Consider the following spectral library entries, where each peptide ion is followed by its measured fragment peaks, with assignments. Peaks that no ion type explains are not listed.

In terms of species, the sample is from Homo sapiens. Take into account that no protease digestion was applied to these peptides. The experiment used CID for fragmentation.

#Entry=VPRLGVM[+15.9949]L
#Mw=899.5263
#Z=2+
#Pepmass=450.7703
(169.133, 2) <a(2)>
(197.128, 2) <b(2)>
(215.139, 4) <y(2)-64>
(247.111, 2) <int(VM[+15.9949])>
(254.161, 3) <int(PR)>
(261.127, 4) <y(2)-18>
(279.137, 21) <y(2)>
(304.135, 1) <int(GVM[+15.9949])>
(335.219, 2) <b(3)-18>
(376.217, 3) <b(7)-18^2>
(378.207, 3) <y(3)>
(385.223, 100) <b(7)^2>
(401.236, 59) <y(7)^2>
(418.771, 46) <parent-64^2>
(435.226, 2) <y(4)>
(466.314, 5) <b(4)>
(523.335, 7) <b(5)>
(548.312, 7) <y(5)>
(622.404, 45) <b(6)>
(670.371, 18) <int(PRLGVM[+15.9949])>
(704.413, 12) <y(6)>
(769.439, 13) <b(7)>
(801.466, 15) <y(7)>
Confidence: confident

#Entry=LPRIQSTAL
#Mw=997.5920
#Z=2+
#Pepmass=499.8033
(203.139, 28) <y(2)>
(367.245, 14) <b(3)>
(373.208, 7) <y(4)-18>
(389.733, 14) <b(7)-18^2>
(391.219, 12) <y(4)>
(398.741, 9) <b(7)^2>
(425.251, 80) <b(8)-18^2>
(434.258, 100) <b(8)^2>
(480.328, 10) <b(4)>
(495.303, 17) <int(PRIQ)>
(582.334, 8) <int(PRIQS)>
(608.389, 50) <b(5)>
(695.419, 15) <b(6)>
(796.469, 60) <b(7)>
(867.505, 64) <b(8)>
(885.512, 7) <y(8)>
Confidence: confident

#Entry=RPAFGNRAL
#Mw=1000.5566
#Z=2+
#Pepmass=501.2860
(254.161, 11) <b(2)>
(307.188, 14) <b(3)-18>
(325.198, 5) <b(3)>
(391.215, 18) <b(7)-18^2>
(391.707, 26) <b(7)-17^2>
(400.220, 60) <b(7)^2>
(423.235, 14) <y(8)^2>
(427.226, 20) <b(8)-17^2>
(435.739, 63) <b(8)^2>
(529.291, 5) <b(5)>
(530.301, 6) <y(5)>
(625.325, 5) <b(6)-18>
(643.332, 13) <b(6)>
(677.374, 24) <y(6)>
(748.413, 20) <y(7)>
(782.407, 16) <b(7)-17>
(845.464, 100) <y(8)>
(853.438, 15) <b(8)-17>
Confidence: confident